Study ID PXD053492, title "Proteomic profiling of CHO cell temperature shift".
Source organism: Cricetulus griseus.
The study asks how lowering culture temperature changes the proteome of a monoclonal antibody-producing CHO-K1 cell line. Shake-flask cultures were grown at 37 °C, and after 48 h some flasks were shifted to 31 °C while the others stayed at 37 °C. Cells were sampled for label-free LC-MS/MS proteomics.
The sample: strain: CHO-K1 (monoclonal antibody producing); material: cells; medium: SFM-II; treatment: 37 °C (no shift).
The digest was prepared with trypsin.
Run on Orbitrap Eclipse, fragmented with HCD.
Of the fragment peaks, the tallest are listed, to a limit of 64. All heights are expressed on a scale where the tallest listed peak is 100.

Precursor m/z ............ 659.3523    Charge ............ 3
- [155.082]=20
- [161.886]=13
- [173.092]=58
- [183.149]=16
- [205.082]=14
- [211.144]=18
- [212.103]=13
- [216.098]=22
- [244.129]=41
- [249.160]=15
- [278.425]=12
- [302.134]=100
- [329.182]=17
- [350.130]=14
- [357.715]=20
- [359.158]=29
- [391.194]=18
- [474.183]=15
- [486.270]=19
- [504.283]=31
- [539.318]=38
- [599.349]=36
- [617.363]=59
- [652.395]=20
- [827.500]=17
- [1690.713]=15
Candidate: TAAFLLPILSQIYADGPGE - 0.99
Chemical formula: C92H142N20O28; Error: +2.4 ppm; Share of listed intensity explained: 84%; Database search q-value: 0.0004
Fragment assignments: 155.082 (b2-H2O), 173.092 (b2), 183.149 (int(LP-CO)), 205.082 (y2), 211.144 (int(LP)), 212.103 (int(GPG)), 216.098 (int(SQ)), 244.129 (b3), 302.134 (y3), 329.182 (int(LSQ)), 359.158 (y4), 391.194 (b4), 474.183 (y5), 486.270 (b5-H2O), 504.283 (b5), 539.318 (int(PILSQ)), 599.349 (b6-H2O), 617.363 (b6), 827.500 (b8)